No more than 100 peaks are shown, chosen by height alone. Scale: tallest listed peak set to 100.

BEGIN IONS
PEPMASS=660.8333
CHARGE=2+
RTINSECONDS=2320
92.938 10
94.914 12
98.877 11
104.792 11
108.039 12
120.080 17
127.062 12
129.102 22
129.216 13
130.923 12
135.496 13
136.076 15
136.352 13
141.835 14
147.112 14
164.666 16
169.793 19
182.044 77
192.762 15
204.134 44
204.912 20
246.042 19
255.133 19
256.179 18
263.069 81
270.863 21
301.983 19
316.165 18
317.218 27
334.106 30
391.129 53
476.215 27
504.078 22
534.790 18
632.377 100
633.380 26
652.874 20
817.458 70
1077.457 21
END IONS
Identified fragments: 632.377 [y6]; 263.069 [b2]; 817.458 [y8]; 391.129 [b4]; 204.134 [y2]; 334.106 [b3]; 317.218 [y3]; 633.380 [y6 13C]; 129.102 [y1-H2O]; 316.165 [internal PAF]; 120.080 [F immonium]; 147.112 [y1]
Top hit: DM[Oxidation]AGIGQPAFLGK
Match confidence: 99%
Modified residues: oxidation on M2 | Molecular formula: C58H93N15O18S | Calculated mass: 1319.6544 Da | Matched intensity: 50% | Bond coverage: 8 of 12 | Residues the ladder does not order: D1-M2, G6-Q7, P8-F10

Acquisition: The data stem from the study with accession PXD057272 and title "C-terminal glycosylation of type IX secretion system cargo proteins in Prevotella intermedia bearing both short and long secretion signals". Source organism: Prevotella intermedia ATCC 25611 = DSM 20706. Proteins were digested with trypsin. Source instrument: Orbitrap Fusion Lumos.